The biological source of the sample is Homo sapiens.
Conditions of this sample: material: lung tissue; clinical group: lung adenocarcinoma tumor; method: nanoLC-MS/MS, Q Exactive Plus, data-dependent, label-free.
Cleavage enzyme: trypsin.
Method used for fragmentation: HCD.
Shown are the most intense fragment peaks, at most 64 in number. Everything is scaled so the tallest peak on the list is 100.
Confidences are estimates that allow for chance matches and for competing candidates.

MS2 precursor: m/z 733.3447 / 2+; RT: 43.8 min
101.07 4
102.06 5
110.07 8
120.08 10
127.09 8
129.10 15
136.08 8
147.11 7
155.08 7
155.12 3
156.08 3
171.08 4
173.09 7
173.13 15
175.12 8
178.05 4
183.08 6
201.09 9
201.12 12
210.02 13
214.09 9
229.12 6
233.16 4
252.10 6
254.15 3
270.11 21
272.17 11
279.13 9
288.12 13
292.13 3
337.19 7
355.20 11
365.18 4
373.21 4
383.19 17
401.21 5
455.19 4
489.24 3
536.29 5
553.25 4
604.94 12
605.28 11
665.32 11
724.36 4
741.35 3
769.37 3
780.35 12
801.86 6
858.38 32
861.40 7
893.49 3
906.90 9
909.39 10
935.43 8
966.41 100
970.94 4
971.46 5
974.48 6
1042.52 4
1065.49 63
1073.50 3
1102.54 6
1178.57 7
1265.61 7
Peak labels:
175.12: y1
272.17: y2
536.29: y4
665.32: y5
780.35: y6
909.39: y7
455.19: y7^2+
966.41: y8
1065.49: y9
1178.57: y10
1265.61: y11
201.09: b2
288.12: b3
401.21: b4
183.08: b2-H2O
270.11: b3-H2O
383.19: b4-H2O
102.06: a1
173.09: a2
373.21: a4
173.13: internal SI-CO
201.12: internal SI
136.08: Y immonium
Sequences that fit:
1. EASIVGEN[Deamidated]ETYPR 99%
Modified residues: deamidation on N8 | Elemental formula: C62H96N16O25 | Calculated mass: 1464.6733 Da | Precursor error: +1.1 ppm | Share of listed intensity explained: 56% | Bonds covered: 10 of 12 | Protein match: Protein sel-1 homolog 1 (SEL1L, Q9UBV2) | Order taken from the database: E1-A2, T10-Y11